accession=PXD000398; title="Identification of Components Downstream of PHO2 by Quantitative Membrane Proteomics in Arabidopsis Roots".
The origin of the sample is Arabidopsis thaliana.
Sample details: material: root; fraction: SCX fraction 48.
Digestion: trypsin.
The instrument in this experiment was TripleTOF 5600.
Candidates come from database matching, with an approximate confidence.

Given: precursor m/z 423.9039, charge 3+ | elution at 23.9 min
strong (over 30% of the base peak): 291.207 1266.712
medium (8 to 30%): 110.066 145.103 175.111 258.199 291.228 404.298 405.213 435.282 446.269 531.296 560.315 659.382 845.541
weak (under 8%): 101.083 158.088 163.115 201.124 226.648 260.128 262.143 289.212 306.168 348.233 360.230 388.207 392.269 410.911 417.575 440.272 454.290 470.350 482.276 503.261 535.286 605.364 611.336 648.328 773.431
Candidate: [+144.1021]-ISHEVNALSR (confidence 90%)
Formula: C51[13C]3H92N17[15N]O17 | Calculated mass: 1268.6959 Da | Mass error: -4.7 ppm | Intensity explained: 14% | Bond coverage: 4 of 9 | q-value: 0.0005 | Observed mass: 1268.690 Da | Residues whose order the peaks leave open: I1-H3, A7-R10
Assigned peaks: b4++ at 306.168 | y4 at 446.269 | a3 at 454.290 | b3 at 482.276 | y5 at 560.315 | b4 at 611.336 | y6 at 659.382